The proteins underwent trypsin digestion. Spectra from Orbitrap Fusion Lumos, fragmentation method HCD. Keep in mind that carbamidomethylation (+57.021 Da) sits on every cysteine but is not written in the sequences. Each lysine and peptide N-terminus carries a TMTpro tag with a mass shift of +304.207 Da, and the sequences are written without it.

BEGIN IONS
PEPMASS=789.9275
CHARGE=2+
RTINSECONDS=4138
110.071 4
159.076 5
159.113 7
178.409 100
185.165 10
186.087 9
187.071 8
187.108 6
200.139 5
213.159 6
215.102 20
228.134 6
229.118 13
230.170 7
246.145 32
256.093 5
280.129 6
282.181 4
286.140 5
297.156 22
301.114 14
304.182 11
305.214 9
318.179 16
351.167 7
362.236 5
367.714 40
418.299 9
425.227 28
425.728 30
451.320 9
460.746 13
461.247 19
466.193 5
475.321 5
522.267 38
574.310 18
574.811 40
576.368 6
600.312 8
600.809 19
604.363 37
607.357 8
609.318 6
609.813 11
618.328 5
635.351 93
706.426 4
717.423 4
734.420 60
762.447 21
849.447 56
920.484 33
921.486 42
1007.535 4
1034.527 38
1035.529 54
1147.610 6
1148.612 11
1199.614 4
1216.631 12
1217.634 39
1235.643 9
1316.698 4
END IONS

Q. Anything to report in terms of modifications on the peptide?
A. The answer is no.

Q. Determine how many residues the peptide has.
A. 12 residues.

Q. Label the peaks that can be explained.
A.
228.134: y2-H2O
229.118: y2-NH3
246.145: y2
286.140: int VDA
301.114: int DAN
305.214: tag ion
362.236: b1
522.267: b2
607.357: a3
635.351: b3
706.426: a4
734.420: b4
849.447: b5
920.484: b6
1034.527: b7
1147.610: b8
1199.614: y11-H2O
1216.631: b9-H2O

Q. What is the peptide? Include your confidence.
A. GCIVDANLSVLN
Chance of being right: 99%

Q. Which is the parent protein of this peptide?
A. Small ribosomal subunit protein eS6 (RPS6, P62753), residues 99 to 110.

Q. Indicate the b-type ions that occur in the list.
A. b1, b2, b3, b4, b5, b6, b7 and b8.

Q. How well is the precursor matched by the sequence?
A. Referenced to the computed m/z of 789.9277, the error is -0.2 ppm.

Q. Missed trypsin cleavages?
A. The peptide contains none.